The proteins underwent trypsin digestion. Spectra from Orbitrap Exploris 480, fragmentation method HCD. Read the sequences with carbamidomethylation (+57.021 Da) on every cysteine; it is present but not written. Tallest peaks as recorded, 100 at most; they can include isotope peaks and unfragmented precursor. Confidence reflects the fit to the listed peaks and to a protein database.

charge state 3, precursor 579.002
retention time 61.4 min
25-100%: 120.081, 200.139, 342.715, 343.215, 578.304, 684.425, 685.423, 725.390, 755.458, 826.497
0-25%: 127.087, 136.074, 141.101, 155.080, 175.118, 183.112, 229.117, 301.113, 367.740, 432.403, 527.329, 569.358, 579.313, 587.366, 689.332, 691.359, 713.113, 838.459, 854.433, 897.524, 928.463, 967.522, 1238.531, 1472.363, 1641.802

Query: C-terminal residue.
R, that is, arginine.

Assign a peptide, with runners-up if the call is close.
GPVTLEQLAAAPWILR, 0.99

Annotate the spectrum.
127.087 is a2, 155.080 is b2, 175.118 is y1, 342.715 is y5^2+, 343.215 is y5^2+ isotope, 569.358 is y4-H2O, 587.366 is y4, 684.425 is y5, 685.423 is y5 isotope, 725.390 is b7, 755.458 is y6, 826.497 is y7, 838.459 is b8, 897.524 is y8

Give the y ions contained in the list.
y1, y4, y5, y6, y7 and y8.

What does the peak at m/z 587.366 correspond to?
Ion: y4. m/z: 587.366. Corresponds to the last 4 residues (WILR), charge 1+.